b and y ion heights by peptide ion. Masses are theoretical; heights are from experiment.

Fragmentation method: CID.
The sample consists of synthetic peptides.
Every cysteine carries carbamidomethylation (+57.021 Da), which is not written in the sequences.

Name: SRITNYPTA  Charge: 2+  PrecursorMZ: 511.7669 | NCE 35
* 735.378|100% <b6>
* 467.243|73% <b8++>
* 288.155|64% <y3>
* 416.719|45% <b7++>
* 572.315|33% <b5>
* 451.219|30% <y4>
* 458.272|27% <b4>
* 779.393|4% <y7>
* 565.262|4% <y5>
* 244.140|3% <b2>
* 357.224|2% <b3>
* 191.103|2% <y2>
* 368.193|2% <b6++>
* 666.309|1% <y6>
* 933.479|1% <b8>
* 832.431|1% <b7>
* 286.661|1% <b5++>
* 935.495|1% <y8>

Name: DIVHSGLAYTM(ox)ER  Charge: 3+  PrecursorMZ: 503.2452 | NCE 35
* 397.214|100% <b8++>
* 552.245|93% <y4>
* 552.278|93% <b5>
* 358.158|80% <y5++>
* 793.420|78% <b8>
* 640.309|73% <y11++>
* 478.729|69% <y8++>
* 478.745|69% <b9++>
* 715.308|69% <y5>
* 722.383|62% <b7>
* 393.676|42% <y6++>
* 465.246|33% <b4>
* 451.197|32% <y3>
* 602.787|24% <b11++>
* 361.695|21% <b7++>
* 529.269|20% <b10++>
* 304.162|17% <y2>
* 276.626|16% <y4++>
* 276.642|16% <b5++>
* 786.345|15% <y6>
* 229.118|14% <b2>
* 609.299|9% <b6>
* 956.451|8% <y8>
* 956.484|8% <b9>
* 590.774|6% <y10++>
* 175.119|5% <y1>
* 667.308|4% <b12++>
* 328.187|3% <b3>
* 450.218|3% <y7++>
* 522.245|2% <y9++>
* 305.153|2% <b6++>
* 1057.531|1% <b10>
* 226.102|1% <y3++>
* 233.126|1% <b4++>
* 1043.483|1% <y9>

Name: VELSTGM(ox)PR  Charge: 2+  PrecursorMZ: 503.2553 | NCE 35
* 777.392|100% <y7>
* 229.118|68% <b2>
* 664.308|68% <y6>
* 476.229|45% <y4>
* 342.202|30% <b3>
* 577.276|29% <y5>
* 272.172|19% <y2>
* 389.200|17% <y7++>
* 429.234|12% <b4>
* 734.339|11% <b7>
* 530.282|8% <b5>
* 453.721|5% <y8++>
* 419.207|4% <y3>
* 587.304|4% <b6>
* 906.435|2% <y8>
* 175.119|1% <y1>
* 289.142|1% <y5++>
* 332.658|1% <y6++>
* 831.392|1% <b8>

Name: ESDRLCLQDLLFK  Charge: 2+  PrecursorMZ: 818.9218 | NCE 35
* 763.435|100% <y6>
* 559.251|57% <b9++>
* 1117.494|54% <b9>
* 1343.662|44% <b11>
* 520.349|42% <y4>
* 1230.578|40% <b10>
* 601.294|39% <b5>
* 745.869|37% <b12++>
* 672.335|35% <b11++>
* 294.181|34% <y2>
* 488.210|34% <b4>
* 653.371|29% <y10++>
* 761.325|29% <b6>
* 407.265|26% <y3>
* 615.793|24% <b10++>
* 1002.467|22% <b8>
* 876.519|21% <y7>
* 1036.550|21% <y8>
* 575.320|19% <y9++>
* 1490.731|19% <b12>
* 874.409|19% <b7>
* 635.376|18% <y5>
* 1149.634|17% <y9>
* 754.401|14% <y12++>
* 1420.762|10% <y11>
* 381.166|8% <b6++>
* 382.221|3% <y6++>

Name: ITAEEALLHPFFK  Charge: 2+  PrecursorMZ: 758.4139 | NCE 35
* 538.293|100% <b10++>
* 538.302|100% <y4>
* 978.525|67% <b9>
* 675.361|51% <y5>
* 651.348|38% <y11++>
* 788.445|36% <y6>
* 728.383|30% <b7>
* 901.529|25% <y7>
* 972.567|24% <y8>
* 701.872|23% <y12++>
* 841.467|22% <b8>
* 551.308|18% <y9++>
* 441.250|17% <y3>
* 1101.609|17% <y9>
* 615.298|15% <b6>
* 1301.689|13% <y11>
* 1369.715|10% <b12>
* 294.181|9% <y2>
* 415.219|9% <b4>
* 1222.647|7% <b11>
* 544.261|7% <b5>
* 685.361|6% <b12++>
* 1230.652|5% <y10>
* 451.268|4% <y7++>
* 1075.578|3% <b10>
* 286.176|2% <b3>
* 1402.737|2% <y12>
* 215.139|1% <b2>

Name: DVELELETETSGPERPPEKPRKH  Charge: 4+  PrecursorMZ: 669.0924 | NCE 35
* 615.990|100% <y16+++>
* 457.229|27% <b4>
* 457.593|27% <y11+++>
* 344.145|26% <b3>
* 582.308|24% <y15+++>
* 215.103|22% <b2>
* 586.272|20% <b5>
* 539.294|16% <y14+++>
* 699.356|14% <b6>
* 808.437|8% <y14++>
* 828.399|8% <b7>
* 685.886|5% <y11++>
* 840.098|5% <b22+++>
* 333.214|4% <y5++>
* 757.913|4% <y13++>
* 929.446|4% <b8>
* 572.839|3% <y9++>
* 923.482|3% <y16++>
* 714.397|3% <y12++>
* 1058.489|2% <b9>
* 494.788|1% <y8++>
* 1159.536|1% <b10>
* 1246.568|1% <b11>
* 637.360|1% <y10++>
* 382.228|1% <y9+++>
* 537.326|1% <y4>
* 988.569|1% <y8>
* 988.003|1% <y17++>
* 1044.545|1% <y18++>
* 872.958|1% <y15++>
* 440.273|1% <y3>
* 843.397|1% <b15++>
* 1303.590|1% <b12>
* 891.516|1% <y7>
* 794.463|1% <y6>
* 853.445|1% <y22+++>
* 1144.670|1% <y9>
* 713.015|1% <b19+++>
* 1109.067|1% <y19++>
* 1004.971|1% <b18++>
* 1529.685|1% <b14>
* 505.611|1% <y13+++>
* 1685.786|1% <b15>
* 446.262|1% <y7++>
* 797.399|1% <b21+++>
* 425.242|1% <y10+++>
* 284.172|1% <y2>
* 745.366|1% <b20+++>
* 269.166|1% <y4++>
* 397.735|1% <y6++>
* 1165.609|1% <y20++>
* 330.194|1% <y8+++>
* 940.450|1% <b17++>

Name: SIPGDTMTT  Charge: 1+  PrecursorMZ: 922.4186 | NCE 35
* 722.303|100% <y7>
* 803.360|8% <b8>
* 702.313|3% <b7>
* 571.272|1% <b6>
* 453.201|1% <y4>
* 470.225|1% <b5>
* 625.250|1% <y6>
* 568.228|1% <y5>
* 298.176|1% <b3>
* 352.154|1% <y3>
* 355.198|1% <b4>
* 835.387|1% <y8>

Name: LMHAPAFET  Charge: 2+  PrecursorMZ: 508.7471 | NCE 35
* 449.218|100% <b8++>
* 897.429|28% <b8>
* 768.386|20% <b7>
* 621.318|8% <b6>
* 453.228|6% <b4>
* 564.266|5% <y5>
* 249.108|4% <y2>
* 384.697|3% <b7++>
* 396.177|3% <y3>
* 382.191|2% <b3>
* 635.304|1% <y6>
* 772.362|1% <y7>
* 550.281|1% <b5>
* 467.214|1% <y4>
* 245.132|1% <b2>
* 903.403|1% <y8>
* 227.118|1% <b4++>
* 275.644|1% <b5++>
* 452.205|1% <y8++>

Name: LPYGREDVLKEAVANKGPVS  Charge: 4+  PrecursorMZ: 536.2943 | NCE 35
* 679.709|100% <b19+++>
* 672.367|47% <y7>
* 601.330|37% <y6>
* 771.420|25% <b14++>
* 771.436|25% <y8>
* 490.937|13% <b13+++>
* 930.468|12% <b8>
* 686.367|11% <b12++>
* 735.901|11% <b13++>
* 828.441|10% <b15++>
* 656.385|9% <y13++>
* 587.330|9% <b5>
* 842.473|7% <y9>
* 650.848|6% <b11++>
* 487.287|5% <y5>
* 486.261|5% <y10++>
* 1043.552|5% <b9>
* 971.516|4% <y10>
* 416.203|4% <b7++>
* 465.738|4% <b8++>
* 586.327|4% <b10++>
* 606.851|3% <y12++>
* 552.630|3% <b15+++>
* 550.309|3% <y11++>
* 856.471|2% <y16++>
* 892.489|2% <b16++>
* 614.335|2% <b17+++>
* 713.899|2% <y14++>
* 391.221|2% <b10+++>
* 831.400|1% <b7>
* 519.282|1% <y15+++>
* 778.420|1% <y15++>
* 437.926|1% <y13+++>
* 431.229|1% <b4>
* 386.222|1% <y8++>
* 244.147|1% <y5++>
* 336.687|1% <y7++>
* 205.118|1% <y2>
* 404.903|1% <y12+++>
* 301.169|1% <y6++>
* 920.999|1% <b17++>
* 966.513|1% <y18++>
* 1099.611|1% <y11>
* 1171.647|1% <b10>
* 969.526|1% <b18++>
* 358.690|1% <b6++>
* 1212.695|1% <y12>
* 1019.060|1% <b19++>
* 1371.727|1% <b12>
* 1311.763|1% <y13>

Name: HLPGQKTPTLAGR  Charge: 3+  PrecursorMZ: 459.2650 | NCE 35
* 563.322|100% <y11++>
* 251.150|34% <b2>
* 614.362|26% <y6>
* 661.378|15% <b6>
* 381.716|12% <b7++>
* 307.685|10% <y6++>
* 358.208|7% <y7++>
* 619.864|7% <y12++>
* 715.410|5% <y7>
* 331.193|4% <b6++>
* 416.262|4% <y4>
* 517.309|4% <y5>
* 430.243|4% <b8++>
* 533.283|4% <b5>
* 303.178|3% <y3>
* 422.256|3% <y8++>
* 405.224|2% <b4>
* 175.119|2% <y1>
* 762.426|1% <b7>
* 601.338|1% <b12++>
* 537.309|1% <b10++>
* 486.285|1% <y9++>
* 232.140|1% <y2>
* 843.505|1% <y8>
* 348.203|1% <b3>
* 514.796|1% <y10++>
* 259.158|1% <y5++>
* 174.605|1% <b3++>
* 267.145|1% <b5++>
* 203.116|1% <b4++>
* 152.092|1% <y3++>

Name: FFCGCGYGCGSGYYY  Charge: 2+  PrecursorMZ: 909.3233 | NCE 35
* 1473.502|100% <b13>
* 892.312|70% <b7>
* 926.335|55% <y8>
* 1109.364|25% <b9>
* 345.145|24% <y2>
* 1146.420|23% <y10>
* 1253.417|20% <b11>
* 672.227|18% <b5>
* 709.283|16% <y6>
* 1363.472|14% <y12>
* 1310.439|13% <b12>
* 869.313|12% <y7>
* 949.333|11% <b8>
* 729.248|9% <b6>
* 1636.565|8% <b14>
* 1089.398|7% <y9>
* 455.175|6% <b3>
* 565.229|6% <y4>
* 1166.385|6% <b10>
* 508.208|4% <y3>
* 512.196|4% <b4>
* 1306.450|4% <y11>
* 652.261|3% <y5>
* 1523.502|1% <y13>
* 295.144|1% <b2>

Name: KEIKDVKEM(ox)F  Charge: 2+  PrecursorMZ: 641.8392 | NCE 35
* 784.355|100% <y6>
* 1025.534|89% <y8>
* 669.328|87% <y5>
* 577.792|80% <y9++>
* 559.300|71% <b9++>
* 499.324|54% <b4>
* 614.351|52% <b5>
* 912.450|51% <y7>
* 570.259|48% <y4>
* 841.514|45% <b7>
* 713.419|39% <b6>
* 485.782|34% <b8++>
* 371.229|31% <b3>
* 970.557|29% <b8>
* 1154.576|29% <y9>
* 513.270|26% <y8++>
* 313.122|23% <y2>
* 258.145|18% <b2>
* 442.164|10% <y3>
* 456.728|7% <y7++>
* 421.261|5% <b7++>
* 357.213|4% <b6++>
* 1117.592|2% <b9>
* 335.167|1% <y5++>

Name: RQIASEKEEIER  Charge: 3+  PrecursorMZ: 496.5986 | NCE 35
* 675.331|100% <y5>
* 685.363|86% <b6>
* 546.288|60% <y4>
* 657.338|31% <b11++>
* 417.246|31% <y3>
* 469.288|28% <b4>
* 556.320|21% <b5>
* 398.251|18% <b3>
* 813.458|17% <b7>
* 304.162|14% <y2>
* 175.119|12% <y1>
* 803.426|11% <y6>
* 510.254|6% <y8++>
* 666.344|6% <y11++>
* 285.167|4% <b2>
* 466.738|3% <y7++>
* 1019.500|2% <y8>
* 592.817|2% <b10++>
* 545.772|2% <y9++>
* 199.629|1% <b3++>
* 407.233|1% <b7++>
* 932.468|1% <y7>
* 209.126|1% <y3++>
* 1090.537|1% <y9>
* 338.169|1% <y5++>
* 942.500|1% <b8>
* 1071.543|1% <b9>
* 1203.622|1% <y10>
* 343.185|1% <b6++>
* 273.648|1% <y4++>
* 1184.627|1% <b10>
* 152.584|1% <y2++>
* 143.087|1% <b2++>
* 1331.680|1% <y11>
* 1313.670|1% <b11>

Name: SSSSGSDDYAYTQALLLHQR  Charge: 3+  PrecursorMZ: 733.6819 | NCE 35
* 925.955|100% <y16++>
* 969.471|75% <y17++>
* 1012.963|41% <b19++>
* 1012.987|41% <y18++>
* 853.928|33% <y14++>
* 796.415|17% <y13++>
* 657.370|10% <y11++>
* 738.902|9% <y12++>
* 621.851|6% <y10++>
* 440.236|4% <y3>
* 886.306|3% <b9>
* 553.320|3% <y4>
* 666.405|3% <y5>
* 978.584|2% <y8>
* 540.320|2% <y9++>
* 608.216|2% <b7>
* 850.526|2% <y7>
* 303.178|2% <y2>
* 779.489|1% <y6>
* 390.248|1% <y6++>
* 349.135|1% <b4>
* 406.157|1% <b5>
* 957.343|1% <b10>
* 948.934|1% <b18++>
* 493.189|1% <b6>
* 277.164|1% <y4++>
* 262.103|1% <b3>
* 1079.632|1% <y9>
* 425.767|1% <y7++>
* 1120.406|1% <b11>
* 1242.695|1% <y10>
* 1313.732|1% <y11>
* 1221.454|1% <b12>
* 1420.550|1% <b14>
* 1533.634|1% <b15>
* 1349.513|1% <b13>
* 1476.796|1% <y12>
* 1850.903|1% <y16>
* 1646.718|1% <b16>
* 1759.802|1% <b17>